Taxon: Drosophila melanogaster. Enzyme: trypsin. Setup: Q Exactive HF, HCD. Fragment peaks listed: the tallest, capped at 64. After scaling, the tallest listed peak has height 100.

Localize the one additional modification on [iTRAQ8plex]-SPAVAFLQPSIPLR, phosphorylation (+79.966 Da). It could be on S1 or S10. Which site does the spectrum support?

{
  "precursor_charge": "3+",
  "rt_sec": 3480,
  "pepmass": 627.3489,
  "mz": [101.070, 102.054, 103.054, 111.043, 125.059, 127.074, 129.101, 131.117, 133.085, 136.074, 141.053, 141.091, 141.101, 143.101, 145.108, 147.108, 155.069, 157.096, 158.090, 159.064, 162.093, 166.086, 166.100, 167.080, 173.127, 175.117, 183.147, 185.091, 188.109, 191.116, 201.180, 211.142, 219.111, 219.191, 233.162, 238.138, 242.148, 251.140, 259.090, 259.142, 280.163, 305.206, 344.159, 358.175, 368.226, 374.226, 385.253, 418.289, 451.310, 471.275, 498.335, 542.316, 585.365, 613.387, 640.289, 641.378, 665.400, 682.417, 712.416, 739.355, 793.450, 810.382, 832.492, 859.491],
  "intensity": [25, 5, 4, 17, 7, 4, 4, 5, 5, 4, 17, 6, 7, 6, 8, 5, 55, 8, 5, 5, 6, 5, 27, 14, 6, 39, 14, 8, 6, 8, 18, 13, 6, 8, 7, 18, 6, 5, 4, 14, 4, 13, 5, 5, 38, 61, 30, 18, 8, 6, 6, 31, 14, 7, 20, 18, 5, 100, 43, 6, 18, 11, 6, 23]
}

S1 carries the modification: [iTRAQ8plex]-S[Phospho]PAVAFLQPSIPLR. The modification must be on S1, not on S10, to fit y5 at 585.365, b3 at 640.289 and y6 at 682.417.

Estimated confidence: near certain, 99%
Fragment ions: 682.417 = y6; 712.416 = b5-H3PO4; 175.117 = y1; 368.226 = y3-NH3; 542.316 = b3-H3PO4; 385.253 = y3; 101.070 = imm Q; 859.491 = b6-H3PO4; 640.289 = b3; 641.378 = b4-H3PO4; 793.450 = y7-NH3; 183.147 = int(IP-CO); 585.365 = y5; 167.080 = int(PS-H2O); 211.142 = int(IP); 191.116 = int(AF-CO); 157.096 = int(PS-CO); 185.091 = int(PS); 242.148 = int(LQ); 739.355 = b4; 498.335 = y4; 219.111 = int(AF); 158.090 = y1-NH3